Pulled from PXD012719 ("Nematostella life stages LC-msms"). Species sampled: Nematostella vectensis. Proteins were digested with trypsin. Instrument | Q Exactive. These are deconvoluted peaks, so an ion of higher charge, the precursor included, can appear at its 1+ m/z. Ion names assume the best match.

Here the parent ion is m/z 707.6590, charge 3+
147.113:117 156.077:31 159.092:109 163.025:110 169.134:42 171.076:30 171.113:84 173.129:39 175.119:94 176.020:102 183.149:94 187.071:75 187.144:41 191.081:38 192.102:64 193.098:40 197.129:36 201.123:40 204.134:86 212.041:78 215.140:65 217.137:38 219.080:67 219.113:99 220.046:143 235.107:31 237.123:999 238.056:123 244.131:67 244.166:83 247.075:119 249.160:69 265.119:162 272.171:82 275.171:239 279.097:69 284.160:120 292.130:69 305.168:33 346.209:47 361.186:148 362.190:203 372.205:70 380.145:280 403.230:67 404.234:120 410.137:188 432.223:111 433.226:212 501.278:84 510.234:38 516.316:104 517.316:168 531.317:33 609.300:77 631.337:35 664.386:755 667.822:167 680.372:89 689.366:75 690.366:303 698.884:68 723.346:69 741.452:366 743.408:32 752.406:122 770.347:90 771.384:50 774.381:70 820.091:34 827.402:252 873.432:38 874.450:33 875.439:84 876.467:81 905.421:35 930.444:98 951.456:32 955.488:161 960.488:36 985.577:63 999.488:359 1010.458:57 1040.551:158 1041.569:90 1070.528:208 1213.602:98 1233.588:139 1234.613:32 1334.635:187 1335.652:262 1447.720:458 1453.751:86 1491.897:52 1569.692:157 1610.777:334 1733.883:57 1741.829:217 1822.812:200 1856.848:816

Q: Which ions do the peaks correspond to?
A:
y1 175.119
y2 272.171
y4 501.278
y6 827.402
y7 955.488
y8 1070.528
y9 1233.588
y10 1334.635
y10++ 667.822
y11 1447.720
y12 1610.777
y13 1741.829
y14 1856.848
y15++ 1010.458
b2 265.119
b3 380.145
a2 237.123
internal YDM 410.137

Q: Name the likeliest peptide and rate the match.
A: TYDMYITYDKYYQTPR - high

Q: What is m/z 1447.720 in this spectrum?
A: The peak at m/z 1447.720 comes from y11, that is, the last 11 residues (ITYDKYYQTPR), charge 1+.

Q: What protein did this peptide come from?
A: Ubiquitin-like-conjugating enzyme ATG3 (NEMVEDRAFT_v1g92892, A7RTE4), residues 214 to 229.

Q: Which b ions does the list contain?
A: b2 and b3.

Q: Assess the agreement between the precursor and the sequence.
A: Expected m/z 707.6593; deviation -0.4 ppm.